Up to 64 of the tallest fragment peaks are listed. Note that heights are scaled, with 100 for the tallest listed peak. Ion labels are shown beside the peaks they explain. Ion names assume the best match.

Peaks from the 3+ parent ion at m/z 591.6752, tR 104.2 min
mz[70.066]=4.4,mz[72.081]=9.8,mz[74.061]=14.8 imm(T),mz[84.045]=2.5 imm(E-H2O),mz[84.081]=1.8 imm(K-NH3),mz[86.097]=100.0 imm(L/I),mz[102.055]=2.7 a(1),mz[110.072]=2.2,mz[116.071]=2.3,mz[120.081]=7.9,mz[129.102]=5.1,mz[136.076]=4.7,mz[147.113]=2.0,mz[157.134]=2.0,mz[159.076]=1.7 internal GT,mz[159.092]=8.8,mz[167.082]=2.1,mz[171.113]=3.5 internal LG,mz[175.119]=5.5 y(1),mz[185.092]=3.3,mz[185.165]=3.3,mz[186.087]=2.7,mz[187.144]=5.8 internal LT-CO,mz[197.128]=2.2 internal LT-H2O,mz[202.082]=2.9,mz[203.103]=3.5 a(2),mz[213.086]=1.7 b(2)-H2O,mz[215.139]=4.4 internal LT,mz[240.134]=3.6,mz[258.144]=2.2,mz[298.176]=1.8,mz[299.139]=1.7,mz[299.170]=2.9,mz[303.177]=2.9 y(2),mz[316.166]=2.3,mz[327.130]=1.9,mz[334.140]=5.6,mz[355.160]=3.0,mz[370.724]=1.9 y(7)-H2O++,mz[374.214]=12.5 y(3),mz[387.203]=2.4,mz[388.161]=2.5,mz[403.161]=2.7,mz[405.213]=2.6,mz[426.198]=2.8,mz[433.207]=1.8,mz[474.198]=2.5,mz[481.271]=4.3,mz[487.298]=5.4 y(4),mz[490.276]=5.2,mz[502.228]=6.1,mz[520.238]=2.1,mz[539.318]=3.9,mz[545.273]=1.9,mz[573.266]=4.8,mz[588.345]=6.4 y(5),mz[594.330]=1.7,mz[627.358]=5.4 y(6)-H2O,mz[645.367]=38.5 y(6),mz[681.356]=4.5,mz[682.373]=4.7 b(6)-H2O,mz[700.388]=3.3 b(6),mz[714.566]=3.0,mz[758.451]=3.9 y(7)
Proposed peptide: ETDKLILTTLGTLAQR, confident
PTMs: none
Theoretical neutral mass: 1772.0044 Da
Error: -0.3 ppm
Share of listed intensity explained: 62%
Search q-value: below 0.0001
Source protein: Urease (URE1, O13465)
Order not fixed by the main ion series: E1-I6, L7-T9

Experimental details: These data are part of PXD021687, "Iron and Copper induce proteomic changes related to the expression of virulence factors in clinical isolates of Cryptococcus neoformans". Sampled organism(s): Cryptococcus neoformans VNI. The study asks how combined iron and copper exposure changes the cytoplasmic proteome of two clinical isolates of Cryptococcus neoformans var. grubii VNI with high and low pathogenicity. Each isolate was grown in minimal medium with or without 50 µM iron plus 500 µM copper, in four biological replicates, and the conditions were compared by label-free quantitative proteomics. The sample: strain: clinical isolate 2807 (VNI); material: cytoplasmic protein extract of yeast cells; medium: minimal medium. Protein digestion was performed with trypsin. The spectra were recorded on Q Exactive HF.